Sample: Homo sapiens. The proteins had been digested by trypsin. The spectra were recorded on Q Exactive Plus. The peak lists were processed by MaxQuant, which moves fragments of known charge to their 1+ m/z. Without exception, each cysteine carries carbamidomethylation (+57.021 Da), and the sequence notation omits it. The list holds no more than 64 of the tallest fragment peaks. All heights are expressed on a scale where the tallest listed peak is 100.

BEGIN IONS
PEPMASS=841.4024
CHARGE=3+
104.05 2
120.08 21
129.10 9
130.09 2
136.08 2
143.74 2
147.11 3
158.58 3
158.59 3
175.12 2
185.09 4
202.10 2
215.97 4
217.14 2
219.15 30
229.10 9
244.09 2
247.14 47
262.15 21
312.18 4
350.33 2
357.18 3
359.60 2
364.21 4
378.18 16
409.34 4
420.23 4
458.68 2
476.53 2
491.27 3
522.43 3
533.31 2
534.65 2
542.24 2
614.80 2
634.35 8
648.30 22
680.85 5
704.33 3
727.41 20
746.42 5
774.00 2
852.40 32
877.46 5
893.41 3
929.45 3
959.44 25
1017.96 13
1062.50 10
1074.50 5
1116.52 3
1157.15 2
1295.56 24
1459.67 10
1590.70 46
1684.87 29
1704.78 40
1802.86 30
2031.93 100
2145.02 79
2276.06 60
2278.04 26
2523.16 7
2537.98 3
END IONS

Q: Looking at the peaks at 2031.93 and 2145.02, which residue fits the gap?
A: A residue mass of 113.08, that of leucine or isoleucine (L/I), matches the observed gap of 113.09.

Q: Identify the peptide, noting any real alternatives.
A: VFMLNDVLMCATVSSRPSHDSR
How sure: high
Could also be: none close

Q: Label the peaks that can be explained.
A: 2031.93 y18, 2145.02 y19, 2276.06 y20, 247.14 b2, 1590.70 y14, 852.40 y15^2, 219.15 a2, 1802.86 y16, 959.44 y17^2, 120.08 imm F, 262.15 y2, 378.18 b3, 1459.67 y13, 185.09 internal PS, 491.27 b4, 893.41 y16-17^2, 614.80 y11^2, 175.12 y1, 104.05 imm M

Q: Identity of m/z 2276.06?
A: That's y20 at m/z 2276.06, in other words the last 20 residues (MLNDVLMCATVSSRPSHDSR), charge 1+.

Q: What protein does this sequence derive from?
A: Rho guanine nucleotide exchange factor 10 (ARHGEF10, O15013), residues 666 to 687.